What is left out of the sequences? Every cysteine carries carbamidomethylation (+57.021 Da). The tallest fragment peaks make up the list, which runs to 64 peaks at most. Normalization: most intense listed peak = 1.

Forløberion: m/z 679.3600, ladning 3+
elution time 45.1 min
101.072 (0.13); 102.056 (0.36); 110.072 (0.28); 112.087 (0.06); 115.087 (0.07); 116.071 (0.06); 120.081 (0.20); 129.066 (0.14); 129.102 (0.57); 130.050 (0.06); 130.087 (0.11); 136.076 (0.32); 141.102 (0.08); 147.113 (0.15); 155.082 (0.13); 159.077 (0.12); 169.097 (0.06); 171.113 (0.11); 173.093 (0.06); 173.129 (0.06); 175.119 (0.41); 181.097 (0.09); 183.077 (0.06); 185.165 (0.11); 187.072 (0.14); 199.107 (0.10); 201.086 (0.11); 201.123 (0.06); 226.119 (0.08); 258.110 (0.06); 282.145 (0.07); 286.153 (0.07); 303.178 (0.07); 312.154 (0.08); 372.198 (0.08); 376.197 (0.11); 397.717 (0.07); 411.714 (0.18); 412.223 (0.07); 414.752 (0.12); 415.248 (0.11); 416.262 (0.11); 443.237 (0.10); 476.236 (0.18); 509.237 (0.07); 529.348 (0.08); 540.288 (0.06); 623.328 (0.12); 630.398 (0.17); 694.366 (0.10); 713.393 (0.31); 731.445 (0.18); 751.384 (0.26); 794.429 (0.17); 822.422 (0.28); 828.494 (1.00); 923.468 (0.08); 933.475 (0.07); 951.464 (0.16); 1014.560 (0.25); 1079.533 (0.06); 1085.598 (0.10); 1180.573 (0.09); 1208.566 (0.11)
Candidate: TGGRAPPGGAEAGEPTTLLQR - good
Modifications: none
Chemical formula: C85H142N28O30
Theoretical neutral mass: 2035.0447 Da
Precursor error: +6.6 ppm
Intensity explained: 68%
Backbone bonds with an ion: 17 of 20
Taxon: Homo sapiens
Assigned peaks:
y7 828.494
y1 175.119
imm E 102.056
b10 822.422
b9 751.384
y9 1014.560
b11++ 476.236
y6 731.445
b10++ 411.714
y5 630.398
a10 794.429
b11 951.464
GE internal 187.072
GA internal 129.066
imm Q 101.072
PG internal 155.082
y7++ 414.752
b2 159.077
AE internal 201.086
PT-CO internal 171.113
y3 416.262
b9++ 376.197
b14 1208.566
y10 1085.598
b8 694.366
PT internal 199.107
b5 443.237
a14 1180.573
PT-H2O internal 181.097
b4 372.198
a11 923.468
AP-CO internal 141.102
y4 529.348
y2-NH3 286.153
PPGGAE internal 509.237
y2 303.178
GAE internal 258.110
AP internal 169.097
b13 1079.533
imm R-NH3 112.087
b6 540.288
AE-CO internal 173.093
AE-H2O internal 183.077

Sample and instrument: The biological source of the sample is Homo sapiens. Sample details: material: peripheral blood mononuclear cells; treatment: inflammatory stimulation; extract: nuclear proteins; method: Q Exactive LC-MS/MS. Protease used: trypsin. Fragmentation by HCD.